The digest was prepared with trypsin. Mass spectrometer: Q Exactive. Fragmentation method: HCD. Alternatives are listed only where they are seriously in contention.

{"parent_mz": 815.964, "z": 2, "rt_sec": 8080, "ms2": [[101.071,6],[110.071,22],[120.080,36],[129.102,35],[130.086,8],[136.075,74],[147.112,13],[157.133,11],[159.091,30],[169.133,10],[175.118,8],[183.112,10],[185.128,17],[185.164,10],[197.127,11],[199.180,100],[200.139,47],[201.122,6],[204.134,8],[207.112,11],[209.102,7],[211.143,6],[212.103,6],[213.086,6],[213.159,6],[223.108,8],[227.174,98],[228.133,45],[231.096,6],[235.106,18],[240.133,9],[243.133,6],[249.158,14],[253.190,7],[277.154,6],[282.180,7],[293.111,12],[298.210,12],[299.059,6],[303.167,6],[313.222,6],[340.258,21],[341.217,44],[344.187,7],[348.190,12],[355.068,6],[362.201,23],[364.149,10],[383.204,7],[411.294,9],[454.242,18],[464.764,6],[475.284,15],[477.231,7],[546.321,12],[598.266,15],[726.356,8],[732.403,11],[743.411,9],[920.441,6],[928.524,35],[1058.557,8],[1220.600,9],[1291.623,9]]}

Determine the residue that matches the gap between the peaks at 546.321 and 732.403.
Subtraction gives 186.082, which matches the residue mass of tryptophan (W) (186.079).

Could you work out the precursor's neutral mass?
With 1.00728 as the proton mass, (m/z − 1.00728) × 2 = 1629.913 Da.

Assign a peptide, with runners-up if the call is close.
#1 LIIAYEPVWAIGTGK - 99%

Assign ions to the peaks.
129.102 is y(1)-H2O | 130.086 is y(1)-NH3 | 136.075 is imm Y | 147.112 is y(1) | 157.133 is int IA-CO | 159.091 is imm W | 169.133 is int PV-CO | 185.128 is int IA | 197.127 is int PV | 199.180 is a(2) | 204.134 is y(2) | 207.112 is int AY-CO | 227.174 is b(2) | 235.106 is int AY | 293.111 is int YE | 298.210 is int IIA | 340.258 is b(3) | 348.190 is int IAY | 362.201 is y(4) | 364.149 is int AYE | 383.204 is int PVW | 411.294 is b(4) | 454.242 is int PVWA | 464.764 is y(9)(2+) | 475.284 is y(5) | 477.231 is int IAYE | 546.321 is y(6) | 732.403 is y(7) | 928.524 is y(9)

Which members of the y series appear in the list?
y1, y2, y4, y5, y6, y7 and y9.

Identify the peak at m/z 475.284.
m/z 475.284 corresponds to y(5), i.e. the last 5 residues (IGTGK), charge 1+.

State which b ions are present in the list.
b2, b3 and b4.